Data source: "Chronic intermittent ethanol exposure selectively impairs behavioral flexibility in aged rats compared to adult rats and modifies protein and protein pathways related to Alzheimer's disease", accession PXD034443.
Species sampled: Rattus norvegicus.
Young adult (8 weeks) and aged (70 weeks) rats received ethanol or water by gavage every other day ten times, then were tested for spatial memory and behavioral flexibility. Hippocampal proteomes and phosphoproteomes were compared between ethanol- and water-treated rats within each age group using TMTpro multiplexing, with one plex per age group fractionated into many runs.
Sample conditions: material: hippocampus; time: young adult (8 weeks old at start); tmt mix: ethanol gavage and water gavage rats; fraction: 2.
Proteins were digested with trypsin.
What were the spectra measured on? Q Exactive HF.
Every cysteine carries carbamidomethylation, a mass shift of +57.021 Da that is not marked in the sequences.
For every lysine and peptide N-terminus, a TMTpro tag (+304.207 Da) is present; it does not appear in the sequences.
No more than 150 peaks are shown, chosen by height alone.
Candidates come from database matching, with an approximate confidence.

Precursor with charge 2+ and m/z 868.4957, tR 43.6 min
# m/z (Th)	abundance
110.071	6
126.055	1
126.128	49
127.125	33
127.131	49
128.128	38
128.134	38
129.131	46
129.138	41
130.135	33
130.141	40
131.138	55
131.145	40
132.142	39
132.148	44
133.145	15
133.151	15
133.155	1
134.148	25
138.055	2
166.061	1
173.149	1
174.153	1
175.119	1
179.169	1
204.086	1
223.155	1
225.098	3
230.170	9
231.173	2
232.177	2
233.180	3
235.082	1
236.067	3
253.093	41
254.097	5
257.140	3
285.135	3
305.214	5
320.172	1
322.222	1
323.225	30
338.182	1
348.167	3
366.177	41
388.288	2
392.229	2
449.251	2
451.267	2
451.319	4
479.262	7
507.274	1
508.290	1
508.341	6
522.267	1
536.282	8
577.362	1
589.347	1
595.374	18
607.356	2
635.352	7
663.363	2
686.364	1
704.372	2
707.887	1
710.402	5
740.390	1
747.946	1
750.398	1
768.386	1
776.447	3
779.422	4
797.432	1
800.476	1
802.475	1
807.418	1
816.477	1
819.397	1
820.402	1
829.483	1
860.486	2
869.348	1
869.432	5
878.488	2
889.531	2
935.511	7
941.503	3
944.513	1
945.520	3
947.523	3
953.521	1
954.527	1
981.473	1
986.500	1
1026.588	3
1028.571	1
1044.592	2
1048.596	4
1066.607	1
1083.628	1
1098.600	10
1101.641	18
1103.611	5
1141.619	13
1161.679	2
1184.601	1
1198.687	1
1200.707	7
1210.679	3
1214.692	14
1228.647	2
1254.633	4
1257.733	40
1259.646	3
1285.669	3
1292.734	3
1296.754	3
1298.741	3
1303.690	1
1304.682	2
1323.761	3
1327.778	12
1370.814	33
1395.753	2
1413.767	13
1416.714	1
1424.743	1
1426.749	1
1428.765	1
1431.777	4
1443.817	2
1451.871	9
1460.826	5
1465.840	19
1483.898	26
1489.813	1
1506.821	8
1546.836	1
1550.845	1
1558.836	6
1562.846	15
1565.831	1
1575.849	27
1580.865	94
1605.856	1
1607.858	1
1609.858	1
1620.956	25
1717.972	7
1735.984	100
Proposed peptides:
- DHLLGVSDSGK, probability 90%
PTMs: only the fixed ones
Formula: C63[13C]14H128N16[15N]4O24
Observed mass: 1734.977 Da
Order taken from the database: D1-L3, G5-V6
Marked peaks: [(1735.984, "prec"), (131.138, "tag reporter"), (127.131, "tag reporter"), (126.128, "tag reporter"), (129.131, "tag reporter"), (132.148, "tag reporter"), (129.138, "tag reporter"), (130.141, "tag reporter"), (131.145, "tag reporter"), (132.142, "tag reporter"), (128.134, "tag reporter"), (128.128, "tag reporter"), (130.135, "tag reporter"), (127.125, "tag reporter"), (134.148, "tag reporter"), (595.374, "y3"), (133.151, "tag reporter"), (133.145, "tag reporter"), (1141.619, "b8"), (935.511, "y7-H2O"), (110.071, "imm H"), (508.341, "y2"), (305.214, "tag ion"), (710.402, "y4"), (1048.596, "y8-H2O"), (451.319, "y1"), (779.422, "y5-H2O"), (1298.741, "y10-H2O"), (1026.588, "b7"), (1285.669, "b10"), (1161.679, "y9-H2O"), (878.488, "y6-H2O"), (1228.647, "b9"), (797.432, "y5"), (133.155, "tag reporter"), (1066.607, "y8"), (577.362, "y3-H2O"), (953.521, "y7")]